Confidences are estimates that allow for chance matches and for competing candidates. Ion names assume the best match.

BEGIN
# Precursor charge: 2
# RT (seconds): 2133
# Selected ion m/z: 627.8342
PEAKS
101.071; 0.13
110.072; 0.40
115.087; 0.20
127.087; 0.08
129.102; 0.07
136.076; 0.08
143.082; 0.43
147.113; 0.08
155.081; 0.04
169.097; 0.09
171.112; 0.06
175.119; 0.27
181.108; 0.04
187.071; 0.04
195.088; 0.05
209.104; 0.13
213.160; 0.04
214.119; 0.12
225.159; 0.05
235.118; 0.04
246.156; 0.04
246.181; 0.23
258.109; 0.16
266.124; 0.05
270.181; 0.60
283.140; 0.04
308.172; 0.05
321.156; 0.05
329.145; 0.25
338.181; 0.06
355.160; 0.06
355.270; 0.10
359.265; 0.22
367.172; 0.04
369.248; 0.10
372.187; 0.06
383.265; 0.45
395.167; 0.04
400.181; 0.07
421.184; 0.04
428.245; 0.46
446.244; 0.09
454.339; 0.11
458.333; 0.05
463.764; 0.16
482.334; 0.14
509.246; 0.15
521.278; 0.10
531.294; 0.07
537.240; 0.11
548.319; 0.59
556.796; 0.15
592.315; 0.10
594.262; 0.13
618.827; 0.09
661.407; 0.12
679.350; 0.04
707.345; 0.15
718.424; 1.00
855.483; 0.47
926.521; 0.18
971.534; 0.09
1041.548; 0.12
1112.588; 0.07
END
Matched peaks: y1 +R = 175.12 | y2 +Y = 338.18 | y4 +PL = 548.32 | y5 +L = 661.41 | y6 +G = 718.42 | y7 +H = 855.48 | y7++ = 428.25 | y8 +A = 926.52 | y8++ = 463.76 | y9 +D = 1041.55 | y9++ = 521.28 | y10 +A = 1112.59 | y10++ = 556.80 | y11++ +A = 592.32 | b2 +AA = 143.08 | b3 +A = 214.12 | b4 +D = 329.15 | b5 +A = 400.18 | b6 +H = 537.24 | b7 +G = 594.26 | b8 +L = 707.35 | y2-NH3 = 321.16 | y4-NH3 = 531.29 | a2 = 115.09 | a5 = 372.19 | a6 = 509.25 | a8 = 679.35 | parent-H2O++ = 618.83 | int. GL = 171.11 | int. AH-CO = 181.11 | int. AD = 187.07 | int. HG = 195.09 | int. AH = 209.10 | int. AAD = 258.11 | int. AHG = 266.12 | int. HGL = 308.17 | int. ADAH = 395.17 | imm. H = 110.07 | imm. Y = 136.08
Call: AAADAHGLPLYR
How sure: 0.99
Theoretical neutral mass: 1253.6517 Da
Mass error: +1.7 ppm
Share of listed intensity explained: 70%
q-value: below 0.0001
Observed mass: 1253.654 Da

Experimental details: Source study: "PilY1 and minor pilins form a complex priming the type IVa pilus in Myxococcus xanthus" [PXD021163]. Material from Myxococcus xanthus DK 1622 was analysed. Conditions of this sample: strain: DK1622 derivative. Digested with trypsin. Acquired on Q Exactive.